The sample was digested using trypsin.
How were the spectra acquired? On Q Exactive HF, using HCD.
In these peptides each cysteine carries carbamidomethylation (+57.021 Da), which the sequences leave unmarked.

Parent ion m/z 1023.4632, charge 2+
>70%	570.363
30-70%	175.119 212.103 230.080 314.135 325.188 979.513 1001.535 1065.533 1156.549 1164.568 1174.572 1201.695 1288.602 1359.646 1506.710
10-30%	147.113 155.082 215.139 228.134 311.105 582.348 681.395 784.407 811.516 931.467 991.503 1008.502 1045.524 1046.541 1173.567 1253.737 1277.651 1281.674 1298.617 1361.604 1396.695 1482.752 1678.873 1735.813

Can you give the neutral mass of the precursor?
Computed: 2044.912 Da. Method: (m/z − 1.00728) × 2.

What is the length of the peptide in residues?
Residues: 16.

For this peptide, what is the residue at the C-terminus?
Residue: arginine (R).

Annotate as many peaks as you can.
- y1, 175.119
- y11, 1359.646
- y12, 1506.710
- y9-NH3, 1156.549
- y10, 1288.602
- y8, 1045.524
- y9, 1173.567
- y7, 931.467
- y14, 1735.813
- y4, 582.348
- b2, 311.105
- y6, 784.407

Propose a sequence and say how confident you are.
YM[Oxidation]TQFADQNFSDFLFR
Posterior probability: 99%
Close rivals: none found

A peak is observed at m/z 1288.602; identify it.
The annotation at m/z 1288.602 is y10, which stands for the last 10 residues (DQNFSDFLFR), charge 1+.

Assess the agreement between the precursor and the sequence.
Theoretical m/z 1023.4567; mass error +6.3 ppm.

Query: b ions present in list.
b2.